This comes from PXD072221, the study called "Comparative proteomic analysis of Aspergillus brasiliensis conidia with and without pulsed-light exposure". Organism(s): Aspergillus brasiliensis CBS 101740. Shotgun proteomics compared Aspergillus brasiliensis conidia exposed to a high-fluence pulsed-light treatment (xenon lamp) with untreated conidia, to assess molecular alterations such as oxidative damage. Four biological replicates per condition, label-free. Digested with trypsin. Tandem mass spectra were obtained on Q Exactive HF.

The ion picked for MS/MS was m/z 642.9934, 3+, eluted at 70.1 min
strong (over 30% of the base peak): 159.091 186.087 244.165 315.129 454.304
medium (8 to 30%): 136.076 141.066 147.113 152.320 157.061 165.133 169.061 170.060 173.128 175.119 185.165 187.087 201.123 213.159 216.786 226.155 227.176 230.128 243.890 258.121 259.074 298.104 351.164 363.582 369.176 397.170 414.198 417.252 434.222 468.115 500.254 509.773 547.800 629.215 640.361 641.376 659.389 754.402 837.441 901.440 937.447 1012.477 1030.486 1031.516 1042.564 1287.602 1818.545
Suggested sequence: ANEVILAWEM[Oxidation]NGEPLPK 0.99
Mods: oxidation on M10 | Formula: C86H135N21O27S | Theoretical neutral mass: 1925.9557 Da | Share of listed intensity explained: 60% | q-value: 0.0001 | Protein: Oxidoreductase molybdopterin-binding domain-containing protein (ASPBRDRAFT_173972, A0A1L9UNY7) | Residues: 322-338 | Measured neutral mass: 1925.958 Da | Order not shown by the fragments: A1-N2, A7-W8, G12-E13, P14-L15
Matched peaks:
  147.11 y1
  159.09 immonium W
  169.06 b2-NH3
  185.17 int VI-CO
  186.09 b2
  213.16 int VI
  226.16 y2-H2O
  227.18 int IL
  244.17 y2
  298.10 b3-NH3
  315.13 b3
  397.17 b4-NH3
  414.20 b4
  454.30 y4
  640.36 b6
  754.40 y7
  837.44 y8-CH4SO
  901.44 y8
  1012.48 y9-H2O
  1030.49 y9
  1287.60 b11